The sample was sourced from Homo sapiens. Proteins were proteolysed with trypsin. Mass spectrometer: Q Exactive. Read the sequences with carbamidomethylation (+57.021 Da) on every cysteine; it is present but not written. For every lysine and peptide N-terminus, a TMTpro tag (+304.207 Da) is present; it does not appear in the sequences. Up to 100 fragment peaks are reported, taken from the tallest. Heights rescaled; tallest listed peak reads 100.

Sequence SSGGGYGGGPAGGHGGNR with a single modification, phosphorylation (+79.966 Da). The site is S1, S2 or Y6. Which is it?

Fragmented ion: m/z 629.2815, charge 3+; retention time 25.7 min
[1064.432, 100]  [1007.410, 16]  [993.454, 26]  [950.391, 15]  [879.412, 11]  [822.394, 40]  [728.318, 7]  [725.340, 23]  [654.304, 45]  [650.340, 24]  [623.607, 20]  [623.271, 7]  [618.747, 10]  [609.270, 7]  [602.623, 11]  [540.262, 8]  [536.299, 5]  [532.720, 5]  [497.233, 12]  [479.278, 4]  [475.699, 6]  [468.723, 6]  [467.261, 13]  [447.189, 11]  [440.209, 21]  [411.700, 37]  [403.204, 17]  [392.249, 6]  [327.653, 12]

The ion evidence from b3 at 536.299, y13 2+ at 618.747 and b5 at 650.340 matches a modified Y6 and not a modification on S2. The ions b1 at 392.249, y13 2+ at 618.747 and b5 at 650.340 fit Y6 and not S1. SSGGGY[Phospho]GGGPAGGHGGNR, with Y6 as the site.

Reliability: 0.99
Peaks accounted for:
* 327.65 = y7 2+
* 392.25 = b1
* 403.20 = y4
* 411.70 = y9 2+
* 440.21 = y10 2+
* 468.72 = y11 2+
* 479.28 = b2
* 497.23 = y12 2+
* 536.30 = b3
* 540.26 = y5
* 618.75 = y13 2+
* 623.27 = precursor-H2O 3+
* 623.61 = precursor-NH3 3+
* 650.34 = b5
* 654.30 = y7
* 725.34 = y8
* 822.39 = y9
* 879.41 = y10
* 950.39 = b7
* 993.45 = y12
* 1007.41 = b8
* 1064.43 = b9